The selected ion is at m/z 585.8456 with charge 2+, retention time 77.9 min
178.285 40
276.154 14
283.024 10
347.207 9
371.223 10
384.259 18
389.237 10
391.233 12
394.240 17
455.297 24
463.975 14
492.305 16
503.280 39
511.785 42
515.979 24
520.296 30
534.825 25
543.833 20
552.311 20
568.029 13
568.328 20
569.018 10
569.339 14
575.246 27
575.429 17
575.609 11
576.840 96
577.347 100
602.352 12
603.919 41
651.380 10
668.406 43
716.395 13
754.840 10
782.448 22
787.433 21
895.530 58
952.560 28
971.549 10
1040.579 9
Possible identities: {"AKALANVNIGSL": 0.99}
Modified residues: none
Share of listed intensity explained: 65%
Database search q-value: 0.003
Source protein: Large ribosomal subunit protein P1 (RPLP1, P05386)
Position in protein: 48-59
Taxon: Homo sapiens
Measured neutral mass: 1169.677 Da
Residues whose order the peaks leave open: A1-K2, A3-L4
Interpreted peaks:
178.285 40 n/a
276.154 14 y3
283.024 10 n/a
347.207 9 n/a
371.223 10 y4-H2O
384.259 18 b4
389.237 10 y4
391.233 12 n/a
394.240 17 n/a
455.297 24 b5
463.975 14 n/a
492.305 16 n/a
503.280 39 y5
511.785 42 b11-NH3^2
515.979 24 n/a
520.296 30 b11^2
534.825 25 n/a
543.833 20 n/a
552.311 20 b6-NH3
568.029 13 n/a
568.328 20 n/a
569.018 10 n/a
569.339 14 b6
575.246 27 n/a
575.429 17 n/a
575.609 11 n/a
576.840 96 p-H2O^2
577.347 100 p-H2O^2 13C
602.352 12 y6
603.919 41 n/a
651.380 10 b7-NH3
668.406 43 b7
716.395 13 y7
754.840 10 n/a
782.448 22 b8
787.433 21 y8
895.530 58 b9
952.560 28 b10
971.549 10 y10
1040.579 9 n/a

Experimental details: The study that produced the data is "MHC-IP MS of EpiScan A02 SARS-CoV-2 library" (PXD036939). Species in the dataset: Homo sapiens and Severe acute respiratory syndrome coronavirus 2. Recorded for this sample: strain: HEK293T (HLA-A*02:01 EpiScan); material: cells; genotype: expressing SARS-CoV-2 peptide library; treatment: sorted on surface MHC-I; extract: MHC-I immunoprecipitation (W6/32), acid eluted peptides. Was there a digestion step? No, the peptides were measured without protease treatment. Fragment spectra were generated by CID and measured on Orbitrap Fusion Lumos.